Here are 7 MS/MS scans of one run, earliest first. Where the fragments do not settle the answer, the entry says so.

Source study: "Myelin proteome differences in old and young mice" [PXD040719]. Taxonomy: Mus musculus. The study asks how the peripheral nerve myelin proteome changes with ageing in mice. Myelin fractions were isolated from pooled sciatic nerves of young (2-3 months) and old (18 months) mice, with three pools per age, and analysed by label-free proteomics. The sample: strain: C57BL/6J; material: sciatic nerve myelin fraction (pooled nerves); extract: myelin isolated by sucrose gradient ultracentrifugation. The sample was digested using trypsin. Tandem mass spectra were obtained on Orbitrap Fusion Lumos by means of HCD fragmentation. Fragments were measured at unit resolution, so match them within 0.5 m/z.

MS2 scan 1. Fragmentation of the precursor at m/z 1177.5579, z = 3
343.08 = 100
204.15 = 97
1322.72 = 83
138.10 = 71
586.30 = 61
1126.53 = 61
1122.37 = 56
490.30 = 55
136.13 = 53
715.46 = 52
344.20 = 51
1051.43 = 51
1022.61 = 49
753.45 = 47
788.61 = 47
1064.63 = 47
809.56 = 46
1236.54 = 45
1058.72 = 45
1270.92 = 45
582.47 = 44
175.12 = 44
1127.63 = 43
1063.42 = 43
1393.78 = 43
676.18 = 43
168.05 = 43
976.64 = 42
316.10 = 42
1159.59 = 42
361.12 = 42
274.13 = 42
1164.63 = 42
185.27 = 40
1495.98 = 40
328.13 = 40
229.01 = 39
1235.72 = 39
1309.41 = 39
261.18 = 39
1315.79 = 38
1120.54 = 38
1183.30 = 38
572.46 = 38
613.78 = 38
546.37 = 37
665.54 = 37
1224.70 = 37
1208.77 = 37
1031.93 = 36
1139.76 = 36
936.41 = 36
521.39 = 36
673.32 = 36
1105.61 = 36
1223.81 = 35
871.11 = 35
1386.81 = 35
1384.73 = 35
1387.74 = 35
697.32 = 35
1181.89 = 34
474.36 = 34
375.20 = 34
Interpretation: IPDDMSFSEAAAFPMNFVTAYTM(ox)LFEIANLR picked at isotope +2 (prob. 90%)
Molecular formula: C160H238N36O48S3 | Residues whose order the peaks leave open: I1-A11, F13-F17, V18-A20, M23-F25, I27-L30
What each peak is:
343.08 = 100 = ?
204.15 = 97 = ?
1322.72 = 83 = ?
138.10 = 71 = ?
586.30 = 61 = y5
1126.53 = 61 = ?
1122.37 = 56 = y9
490.30 = 55 = ?
136.13 = 53 = imm(Y)
715.46 = 52 = y6
344.20 = 51 = ?
1051.43 = 51 = ?
1022.61 = 49 = ?
753.45 = 47 = ?
788.61 = 47 = ?
1064.63 = 47 = ?
809.56 = 46 = ?
1236.54 = 45 = ?
1058.72 = 45 = ?
1270.92 = 45 = ?
582.47 = 44 = ?
175.12 = 44 = y1
1127.63 = 43 = ?
1063.42 = 43 = ?
1393.78 = 43 = ?
676.18 = 43 = ?
168.05 = 43 = ?
976.64 = 42 = ?
316.10 = 42 = ?
1159.59 = 42 = ?
361.12 = 42 = ?
274.13 = 42 = ?
1164.63 = 42 = b11
185.27 = 40 = ?
1495.98 = 40 = ?
328.13 = 40 = ?
229.01 = 39 = ?
1235.72 = 39 = b12
1309.41 = 39 = ?
261.18 = 39 = ?
1315.79 = 38 = ?
1120.54 = 38 = ?
1183.30 = 38 = y20++
572.46 = 38 = ?
613.78 = 38 = ?
546.37 = 37 = ?
665.54 = 37 = ?
1224.70 = 37 = ?
1208.77 = 37 = ?
1031.93 = 36 = ?
1139.76 = 36 = ?
936.41 = 36 = b17++
521.39 = 36 = ?
673.32 = 36 = ?
1105.61 = 36 = ?
1223.81 = 35 = y10
871.11 = 35 = ?
1386.81 = 35 = y11
1384.73 = 35 = ?
1387.74 = 35 = y11 13C
697.32 = 35 = ?
1181.89 = 34 = ?
474.36 = 34 = ?
375.20 = 34 = ?

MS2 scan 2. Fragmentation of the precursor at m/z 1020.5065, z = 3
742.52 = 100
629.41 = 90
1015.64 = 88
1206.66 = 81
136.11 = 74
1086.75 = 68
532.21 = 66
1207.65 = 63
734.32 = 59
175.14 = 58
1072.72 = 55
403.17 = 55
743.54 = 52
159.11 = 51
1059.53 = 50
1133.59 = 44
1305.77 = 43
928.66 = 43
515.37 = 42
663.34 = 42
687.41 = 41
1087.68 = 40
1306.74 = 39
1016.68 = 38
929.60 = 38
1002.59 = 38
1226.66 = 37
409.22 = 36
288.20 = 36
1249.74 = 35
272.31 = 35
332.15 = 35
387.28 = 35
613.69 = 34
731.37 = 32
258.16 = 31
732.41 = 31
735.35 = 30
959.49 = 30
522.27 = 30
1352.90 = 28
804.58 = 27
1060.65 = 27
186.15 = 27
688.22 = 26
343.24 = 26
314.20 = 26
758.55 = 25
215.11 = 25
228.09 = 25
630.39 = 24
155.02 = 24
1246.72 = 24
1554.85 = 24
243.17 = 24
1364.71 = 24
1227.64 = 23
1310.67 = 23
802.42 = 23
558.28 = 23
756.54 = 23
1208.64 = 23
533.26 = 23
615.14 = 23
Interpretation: LGTMEELANLATFLCSDYASWINGAVIR picked at isotope +1 (prob. 99%)
Molecular formula: C136H212N34O42S2 | From protein: 2,4-dienoyl-CoA reductase [(3E)-enoyl-CoA-producing], mitochondrial (Decr1, Q9CQ62) | Residues whose order the peaks leave open: L1-T3, E6-N9, A11-L14, G24-A25
What each peak is:
742.52 = 100 = y7
629.41 = 90 = y6
1015.64 = 88 = y9
1206.66 = 81 = b22-H2O++
136.11 = 74 = imm(Y)
1086.75 = 68 = y10
532.21 = 66 = b5
1207.65 = 63 = ?
734.32 = 59 = ?
175.14 = 58 = y1
1072.72 = 55 = b10
403.17 = 55 = b4
743.54 = 52 = y7 13C
159.11 = 51 = imm(W)
1059.53 = 50 = ?
1133.59 = 44 = ?
1305.77 = 43 = ?
928.66 = 43 = y8
515.37 = 42 = y5
663.34 = 42 = ?
687.41 = 41 = ?
1087.68 = 40 = y10 13C
1306.74 = 39 = ?
1016.68 = 38 = y9 13C
929.60 = 38 = ?
1002.59 = 38 = ?
1226.66 = 37 = b12-H2O
409.22 = 36 = ?
288.20 = 36 = y2
1249.74 = 35 = y11
272.31 = 35 = b3
332.15 = 35 = ?
387.28 = 35 = y3
613.69 = 34 = ?
731.37 = 32 = ?
258.16 = 31 = ?
732.41 = 31 = ?
735.35 = 30 = ?
959.49 = 30 = b9
522.27 = 30 = ?
1352.90 = 28 = ?
804.58 = 27 = b15++
1060.65 = 27 = ?
186.15 = 27 = ?
688.22 = 26 = ?
343.24 = 26 = ?
314.20 = 26 = ?
758.55 = 25 = ?
215.11 = 25 = ?
228.09 = 25 = ?
630.39 = 24 = y6 13C
155.02 = 24 = ?
1246.72 = 24 = ?
1554.85 = 24 = y14
243.17 = 24 = ?
1364.71 = 24 = y12
1227.64 = 23 = ?
1310.67 = 23 = ?
802.42 = 23 = ?
558.28 = 23 = ?
756.54 = 23 = ?
1208.64 = 23 = ?
533.26 = 23 = b5 13C
615.14 = 23 = ?

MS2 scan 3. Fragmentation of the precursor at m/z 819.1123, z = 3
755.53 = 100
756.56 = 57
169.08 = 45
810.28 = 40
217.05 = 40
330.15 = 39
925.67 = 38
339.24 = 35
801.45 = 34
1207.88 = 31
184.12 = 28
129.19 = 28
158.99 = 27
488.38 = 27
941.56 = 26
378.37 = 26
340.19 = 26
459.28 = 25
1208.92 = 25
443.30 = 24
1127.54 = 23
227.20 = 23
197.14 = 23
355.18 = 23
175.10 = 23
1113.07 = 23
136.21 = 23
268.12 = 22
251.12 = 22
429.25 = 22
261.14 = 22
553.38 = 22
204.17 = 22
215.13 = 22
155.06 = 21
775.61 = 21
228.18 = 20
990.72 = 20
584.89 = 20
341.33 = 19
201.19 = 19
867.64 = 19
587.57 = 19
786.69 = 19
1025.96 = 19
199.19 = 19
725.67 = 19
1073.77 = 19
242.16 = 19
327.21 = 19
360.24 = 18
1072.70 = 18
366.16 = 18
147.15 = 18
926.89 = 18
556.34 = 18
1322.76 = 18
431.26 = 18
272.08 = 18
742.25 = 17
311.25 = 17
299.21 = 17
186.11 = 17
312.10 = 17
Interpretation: SELILDMFGDIFFGIPAVLLSR picked at isotope +2 (prob. 90%)
Molecular formula: C116H181N25O31S | From protein: Carboxylesterase 1C (Ces1c, P23953) | Residues whose order the peaks leave open: S1-E2, D6-F12, G14-I15, P16-A17, L19-S21
What each peak is:
755.53 = 100 = y7
756.56 = 57 = y7 13C
169.08 = 45 = ?
810.28 = 40 = ?
217.05 = 40 = b2
330.15 = 39 = b3
925.67 = 38 = y9
339.24 = 35 = ?
801.45 = 34 = ?
1207.88 = 31 = ?
184.12 = 28 = ?
129.19 = 28 = ?
158.99 = 27 = ?
488.38 = 27 = y4
941.56 = 26 = ?
378.37 = 26 = y7++
340.19 = 26 = ?
459.28 = 25 = ?
1208.92 = 25 = ?
443.30 = 24 = b4
1127.54 = 23 = ?
227.20 = 23 = ?
197.14 = 23 = ?
355.18 = 23 = ?
175.10 = 23 = y1
1113.07 = 23 = ?
136.21 = 23 = ?
268.12 = 22 = ?
251.12 = 22 = ?
429.25 = 22 = ?
261.14 = 22 = ?
553.38 = 22 = ?
204.17 = 22 = ?
215.13 = 22 = ?
155.06 = 21 = ?
775.61 = 21 = ?
228.18 = 20 = ?
990.72 = 20 = ?
584.89 = 20 = ?
341.33 = 19 = ?
201.19 = 19 = ?
867.64 = 19 = ?
587.57 = 19 = y5
786.69 = 19 = ?
1025.96 = 19 = ?
199.19 = 19 = b2-H2O
725.67 = 19 = ?
1073.77 = 19 = ?
242.16 = 19 = ?
327.21 = 19 = ?
360.24 = 18 = ?
1072.70 = 18 = y10
366.16 = 18 = ?
147.15 = 18 = ?
926.89 = 18 = ?
556.34 = 18 = b5
1322.76 = 18 = ?
431.26 = 18 = ?
272.08 = 18 = ?
742.25 = 17 = ?
311.25 = 17 = ?
299.21 = 17 = ?
186.11 = 17 = ?
312.10 = 17 = ?

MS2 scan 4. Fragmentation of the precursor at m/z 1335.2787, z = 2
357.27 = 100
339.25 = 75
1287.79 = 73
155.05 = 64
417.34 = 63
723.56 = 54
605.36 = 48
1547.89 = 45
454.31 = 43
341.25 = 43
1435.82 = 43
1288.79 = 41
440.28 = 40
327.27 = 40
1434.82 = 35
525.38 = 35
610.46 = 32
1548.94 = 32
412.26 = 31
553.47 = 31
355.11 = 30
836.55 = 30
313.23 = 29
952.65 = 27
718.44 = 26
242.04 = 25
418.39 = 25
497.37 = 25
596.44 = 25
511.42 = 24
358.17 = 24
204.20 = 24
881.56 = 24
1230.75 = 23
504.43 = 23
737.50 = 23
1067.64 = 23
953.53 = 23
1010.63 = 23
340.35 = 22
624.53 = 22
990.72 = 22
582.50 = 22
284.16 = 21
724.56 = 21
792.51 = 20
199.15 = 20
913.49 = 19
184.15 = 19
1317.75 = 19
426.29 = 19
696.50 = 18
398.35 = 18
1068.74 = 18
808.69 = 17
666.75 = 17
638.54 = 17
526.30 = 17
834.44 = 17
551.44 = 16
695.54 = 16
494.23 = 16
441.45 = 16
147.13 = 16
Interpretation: VVAGILGLLATLLFGYDAYITFPLK picked at isotope +1 (prob. 99%)
Molecular formula: C132H206N26O32 | From protein: Proteolipid protein 2 (Plp2, Q9R1Q7) | Residues whose order the peaks leave open: A3-G4, A10-L12, P23-L24
What each peak is:
357.27 = 100 = y3
339.25 = 75 = y3-H2O
1287.79 = 73 = y11
155.05 = 64 = ?
417.34 = 63 = ?
723.56 = 54 = b8
605.36 = 48 = y5
1547.89 = 45 = y13
454.31 = 43 = ?
341.25 = 43 = ?
1435.82 = 43 = ?
1288.79 = 41 = y11 13C
440.28 = 40 = b5
327.27 = 40 = b4
1434.82 = 35 = y12
525.38 = 35 = ?
610.46 = 32 = b7
1548.94 = 32 = y13 13C
412.26 = 31 = ?
553.47 = 31 = b6
355.11 = 30 = ?
836.55 = 30 = b9
313.23 = 29 = ?
952.65 = 27 = y8
718.44 = 26 = y6
242.04 = 25 = ?
418.39 = 25 = ?
497.37 = 25 = ?
596.44 = 25 = ?
511.42 = 24 = ?
358.17 = 24 = y3 13C
204.20 = 24 = ?
881.56 = 24 = y7
1230.75 = 23 = y10
504.43 = 23 = y4
737.50 = 23 = ?
1067.64 = 23 = y9
953.53 = 23 = ?
1010.63 = 23 = ?
340.35 = 22 = ?
624.53 = 22 = ?
990.72 = 22 = b11-H2O
582.50 = 22 = a7
284.16 = 21 = ?
724.56 = 21 = b8 13C
792.51 = 20 = ?
199.15 = 20 = b2
913.49 = 19 = ?
184.15 = 19 = ?
1317.75 = 19 = ?
426.29 = 19 = ?
696.50 = 18 = ?
398.35 = 18 = ?
1068.74 = 18 = y9 13C
808.69 = 17 = a9
666.75 = 17 = ?
638.54 = 17 = ?
526.30 = 17 = ?
834.44 = 17 = ?
551.44 = 16 = ?
695.54 = 16 = a8
494.23 = 16 = ?
441.45 = 16 = b5 13C
147.13 = 16 = y1

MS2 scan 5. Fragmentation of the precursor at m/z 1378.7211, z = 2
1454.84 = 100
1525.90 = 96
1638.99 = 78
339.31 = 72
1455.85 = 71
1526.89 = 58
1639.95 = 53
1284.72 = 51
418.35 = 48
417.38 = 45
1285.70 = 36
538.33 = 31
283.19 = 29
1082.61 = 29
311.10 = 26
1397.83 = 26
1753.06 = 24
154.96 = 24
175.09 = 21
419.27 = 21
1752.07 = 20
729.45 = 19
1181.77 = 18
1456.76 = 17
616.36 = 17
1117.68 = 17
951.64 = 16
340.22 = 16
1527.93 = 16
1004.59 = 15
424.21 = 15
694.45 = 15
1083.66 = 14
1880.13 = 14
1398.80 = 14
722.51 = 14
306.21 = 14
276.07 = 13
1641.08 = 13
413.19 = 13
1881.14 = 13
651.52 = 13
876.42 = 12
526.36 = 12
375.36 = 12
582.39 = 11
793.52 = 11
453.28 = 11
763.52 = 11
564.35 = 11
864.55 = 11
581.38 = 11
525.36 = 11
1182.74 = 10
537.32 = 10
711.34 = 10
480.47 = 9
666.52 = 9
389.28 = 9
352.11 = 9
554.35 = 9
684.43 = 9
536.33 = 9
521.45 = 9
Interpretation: FYITGFFQILAGLCVMSAAAIYTVR picked at isotope +1 (prob. 99%)
Molecular formula: C131H199N29O32S2 | From protein: Peripheral myelin protein 22 (Pmp22, P16646) | Residues whose order the peaks leave open: F1-Y2, T23-V24
What each peak is:
1454.84 = 100 = y14
1525.90 = 96 = y15
1638.99 = 78 = y16
339.31 = 72 = ?
1455.85 = 71 = y14 13C
1526.89 = 58 = y15 13C
1639.95 = 53 = y16 13C
1284.72 = 51 = y12
418.35 = 48 = ?
417.38 = 45 = ?
1285.70 = 36 = y12 13C
538.33 = 31 = y4
283.19 = 29 = a2
1082.61 = 29 = y10
311.10 = 26 = b2
1397.83 = 26 = y13
1753.06 = 24 = y17 13C
154.96 = 24 = ?
175.09 = 21 = y1
419.27 = 21 = ?
1752.07 = 20 = y17
729.45 = 19 = b6
1181.77 = 18 = y11
1456.76 = 17 = ?
616.36 = 17 = ?
1117.68 = 17 = b9
951.64 = 16 = y9
340.22 = 16 = ?
1527.93 = 16 = ?
1004.59 = 15 = b8
424.21 = 15 = b3
694.45 = 15 = ?
1083.66 = 14 = y10 13C
1880.13 = 14 = y18
1398.80 = 14 = y13 13C
722.51 = 14 = y6
306.21 = 14 = ?
276.07 = 13 = ?
1641.08 = 13 = ?
413.19 = 13 = ?
1881.14 = 13 = y18 13C
651.52 = 13 = y5
876.42 = 12 = b7
526.36 = 12 = ?
375.36 = 12 = y3
582.39 = 11 = b5
793.52 = 11 = y7
453.28 = 11 = ?
763.52 = 11 = y15++
564.35 = 11 = b5-H2O
864.55 = 11 = y8
581.38 = 11 = ?
525.36 = 11 = b4
1182.74 = 10 = y11 13C
537.32 = 10 = ?
711.34 = 10 = b6-H2O
480.47 = 9 = ?
666.52 = 9 = ?
389.28 = 9 = ?
352.11 = 9 = ?
554.35 = 9 = a5
684.43 = 9 = ?
536.33 = 9 = ?
521.45 = 9 = y4-NH3

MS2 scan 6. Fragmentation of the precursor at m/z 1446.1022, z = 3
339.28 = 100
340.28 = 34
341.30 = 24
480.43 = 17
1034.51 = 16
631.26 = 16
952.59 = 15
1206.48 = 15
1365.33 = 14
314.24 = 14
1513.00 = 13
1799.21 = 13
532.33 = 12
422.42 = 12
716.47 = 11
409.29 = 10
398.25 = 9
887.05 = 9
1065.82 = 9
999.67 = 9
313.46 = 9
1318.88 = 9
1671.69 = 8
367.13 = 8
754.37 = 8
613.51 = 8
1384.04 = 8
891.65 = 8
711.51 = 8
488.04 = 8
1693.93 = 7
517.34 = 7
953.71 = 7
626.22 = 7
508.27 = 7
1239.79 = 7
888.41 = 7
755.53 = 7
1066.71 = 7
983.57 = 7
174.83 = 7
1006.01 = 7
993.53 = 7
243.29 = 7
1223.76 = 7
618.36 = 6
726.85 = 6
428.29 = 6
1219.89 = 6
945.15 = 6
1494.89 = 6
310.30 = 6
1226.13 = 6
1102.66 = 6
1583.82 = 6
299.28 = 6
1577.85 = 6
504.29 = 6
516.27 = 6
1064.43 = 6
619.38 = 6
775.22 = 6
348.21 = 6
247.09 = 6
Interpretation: LISM(ox)AYGQIGMIQALGGFFTYFVILAENGFLPFHLLGIR picked at isotope +2 (prob. 55%); or LISMAYGQIGM(ox)IQALGGFFTYFVILAENGFLPFHLLGIR picked at isotope +2 (prob. 30%)
The site of the modification is ambiguous.
From protein: Sodium/potassium-transporting ATPase subunit alpha-1 (Atp1a1, Q8VDN2)
What each peak is (top candidate):
339.28 = 100 = b6-H2O++
340.28 = 34 = ?
341.30 = 24 = ?
480.43 = 17 = ?
1034.51 = 16 = ?
631.26 = 16 = ?
952.59 = 15 = y8
1206.48 = 15 = ?
1365.33 = 14 = ?
314.24 = 14 = b3
1513.00 = 13 = y13
1799.21 = 13 = ?
532.33 = 12 = b5
422.42 = 12 = ?
716.47 = 11 = ?
409.29 = 10 = ?
398.25 = 9 = ?
887.05 = 9 = ?
1065.82 = 9 = y9
999.67 = 9 = ?
313.46 = 9 = ?
1318.88 = 9 = ?
1671.69 = 8 = y30++
367.13 = 8 = ?
754.37 = 8 = ?
613.51 = 8 = ?
1384.04 = 8 = ?
891.65 = 8 = ?
711.51 = 8 = ?
488.04 = 8 = ?
1693.93 = 7 = ?
517.34 = 7 = ?
953.71 = 7 = y8 13C
626.22 = 7 = ?
508.27 = 7 = ?
1239.79 = 7 = ?
888.41 = 7 = ?
755.53 = 7 = ?
1066.71 = 7 = y9 13C
983.57 = 7 = ?
174.83 = 7 = ?
1006.01 = 7 = ?
993.53 = 7 = b9
243.29 = 7 = ?
1223.76 = 7 = ?
618.36 = 6 = ?
726.85 = 6 = ?
428.29 = 6 = y7++
1219.89 = 6 = ?
945.15 = 6 = ?
1494.89 = 6 = y13-H2O
310.30 = 6 = ?
1226.13 = 6 = ?
1102.66 = 6 = ?
1583.82 = 6 = y14
299.28 = 6 = ?
1577.85 = 6 = ?
504.29 = 6 = a5
516.27 = 6 = ?
1064.43 = 6 = ?
619.38 = 6 = ?
775.22 = 6 = ?
348.21 = 6 = b6++
247.09 = 6 = ?

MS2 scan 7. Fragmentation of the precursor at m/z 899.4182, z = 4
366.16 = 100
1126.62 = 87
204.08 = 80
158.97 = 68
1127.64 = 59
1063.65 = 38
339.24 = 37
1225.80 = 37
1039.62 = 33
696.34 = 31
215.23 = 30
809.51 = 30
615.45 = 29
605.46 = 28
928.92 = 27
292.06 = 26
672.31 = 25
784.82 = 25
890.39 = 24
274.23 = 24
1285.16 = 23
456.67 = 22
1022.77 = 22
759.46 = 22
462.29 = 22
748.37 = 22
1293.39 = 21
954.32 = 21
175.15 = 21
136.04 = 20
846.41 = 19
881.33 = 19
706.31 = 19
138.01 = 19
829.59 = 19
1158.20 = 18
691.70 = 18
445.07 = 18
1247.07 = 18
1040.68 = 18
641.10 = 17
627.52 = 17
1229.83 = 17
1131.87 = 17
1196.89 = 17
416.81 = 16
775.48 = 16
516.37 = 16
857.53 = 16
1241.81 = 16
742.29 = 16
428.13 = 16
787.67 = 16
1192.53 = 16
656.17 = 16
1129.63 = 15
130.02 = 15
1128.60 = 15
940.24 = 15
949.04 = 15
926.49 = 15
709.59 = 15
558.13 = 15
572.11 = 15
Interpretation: EIYGAVGSQVTLHCSFWSSEWVSDDISFTWR picked at isotope +2 (prob. 90%)
Molecular formula: C164H230N40O50S | From protein: Myelin protein P0 (Mpz, P27573) | Residues whose order the peaks leave open: E1-Y3, G4-W17, S18-W21, S27-F28, T29-W30
What each peak is:
366.16 = 100 = ?
1126.62 = 87 = y9
204.08 = 80 = ?
158.97 = 68 = ?
1127.64 = 59 = y9 13C
1063.65 = 38 = y28+++
339.24 = 37 = ?
1225.80 = 37 = y10
1039.62 = 33 = y8
696.34 = 31 = y5
215.23 = 30 = a2
809.51 = 30 = y6
615.45 = 29 = b6-H2O
605.46 = 28 = ?
928.92 = 27 = ?
292.06 = 26 = ?
672.31 = 25 = ?
784.82 = 25 = ?
890.39 = 24 = ?
274.23 = 24 = ?
1285.16 = 23 = ?
456.67 = 22 = ?
1022.77 = 22 = ?
759.46 = 22 = b8-H2O
462.29 = 22 = y3
748.37 = 22 = ?
1293.39 = 21 = ?
954.32 = 21 = ?
175.15 = 21 = y1
136.04 = 20 = imm(Y)
846.41 = 19 = ?
881.33 = 19 = ?
706.31 = 19 = ?
138.01 = 19 = ?
829.59 = 19 = ?
1158.20 = 18 = ?
691.70 = 18 = ?
445.07 = 18 = ?
1247.07 = 18 = ?
1040.68 = 18 = y8 13C
641.10 = 17 = ?
627.52 = 17 = ?
1229.83 = 17 = ?
1131.87 = 17 = ?
1196.89 = 17 = ?
416.81 = 16 = ?
775.48 = 16 = ?
516.37 = 16 = b5-H2O
857.53 = 16 = ?
1241.81 = 16 = ?
742.29 = 16 = ?
428.13 = 16 = ?
787.67 = 16 = ?
1192.53 = 16 = ?
656.17 = 16 = ?
1129.63 = 15 = ?
130.02 = 15 = ?
1128.60 = 15 = ?
940.24 = 15 = b17++
949.04 = 15 = ?
926.49 = 15 = ?
709.59 = 15 = ?
558.13 = 15 = ?
572.11 = 15 = ?